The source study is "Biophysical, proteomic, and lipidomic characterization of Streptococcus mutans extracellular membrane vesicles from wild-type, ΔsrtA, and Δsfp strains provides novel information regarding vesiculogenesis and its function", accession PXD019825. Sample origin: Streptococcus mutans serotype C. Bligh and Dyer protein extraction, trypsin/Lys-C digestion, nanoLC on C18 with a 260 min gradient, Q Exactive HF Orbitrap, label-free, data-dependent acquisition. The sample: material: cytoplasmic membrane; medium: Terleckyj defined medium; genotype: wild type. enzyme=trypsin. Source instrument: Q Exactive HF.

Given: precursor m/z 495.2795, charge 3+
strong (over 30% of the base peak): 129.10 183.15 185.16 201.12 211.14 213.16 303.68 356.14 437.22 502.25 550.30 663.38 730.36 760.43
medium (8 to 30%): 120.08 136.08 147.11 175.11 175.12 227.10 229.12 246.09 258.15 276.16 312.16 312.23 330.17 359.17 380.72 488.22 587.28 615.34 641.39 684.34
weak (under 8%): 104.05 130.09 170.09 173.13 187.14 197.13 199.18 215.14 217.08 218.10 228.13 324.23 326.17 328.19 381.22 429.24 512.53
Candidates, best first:
  LVVLDTIDLPEEK | 99%
Modifications: none | Monoisotopic mass: 1482.8181 Da | Precursor error: -1.0 ppm | Explained intensity: 35% | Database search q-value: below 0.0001 | Protein's organism: Streptococcus mutans | Neutral mass: 1482.817 Da
Fragment matches: 502.25: y4; 213.16: b2; 730.36: y6; 185.16: a2; 129.10: y1-H2O; 276.16: y2; 312.23: b3; 615.34: y5; 330.17: internal LDT; 147.11: y1; 258.15: y2-H2O; 641.39: b6; 312.16: internal LDT-H2O; 429.24: internal VLDT; 328.19: internal VLD; 130.09: y1-NH3